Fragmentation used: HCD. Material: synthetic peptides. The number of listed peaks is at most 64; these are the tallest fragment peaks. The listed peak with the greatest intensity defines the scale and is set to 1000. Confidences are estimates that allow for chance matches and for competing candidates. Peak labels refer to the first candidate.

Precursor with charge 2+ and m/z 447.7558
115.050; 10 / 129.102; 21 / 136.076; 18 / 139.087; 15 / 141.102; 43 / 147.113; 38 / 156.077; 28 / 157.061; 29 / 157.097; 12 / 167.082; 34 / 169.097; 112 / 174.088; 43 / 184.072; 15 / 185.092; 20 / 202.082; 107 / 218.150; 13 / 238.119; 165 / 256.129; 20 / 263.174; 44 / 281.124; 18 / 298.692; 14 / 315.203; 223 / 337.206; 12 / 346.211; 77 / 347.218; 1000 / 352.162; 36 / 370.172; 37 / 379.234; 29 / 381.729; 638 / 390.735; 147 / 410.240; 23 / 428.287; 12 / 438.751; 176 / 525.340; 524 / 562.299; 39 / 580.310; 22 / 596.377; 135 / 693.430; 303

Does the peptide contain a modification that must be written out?
Nope.

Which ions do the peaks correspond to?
{"147.113": "y1 +K", "218.150": "y2 +A", "315.203": "y3 +P", "428.287": "y4 +L", "525.340": "y5 +P", "263.174": "y5^2", "596.377": "y6 +A", "298.692": "y6^2", "693.430": "y7 +P", "347.218": "y7^2", "390.735": "y8^2 +S", "115.050": "b2 +GG", "202.082": "b3 +S", "370.172": "b5 +PA", "580.310": "b7 +PL", "129.102": "y1-H2O", "381.729": "y8-H2O^2", "410.240": "y9-H2O^2", "184.072": "b3-H2O", "281.124": "b4-H2O", "352.162": "b5-H2O", "562.299": "b7-H2O", "174.088": "a3", "438.751": "prec-H2O^2", "141.102": "internal PA-CO", "157.097": "internal SP-CO", "167.082": "internal SP-H2O", "169.097": "internal PA", "185.092": "internal SP", "238.119": "internal SPA-H2O", "256.129": "internal SPA", "379.234": "internal PAPL"}

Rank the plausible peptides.
GGSPAPLPAK
ID confidence: very high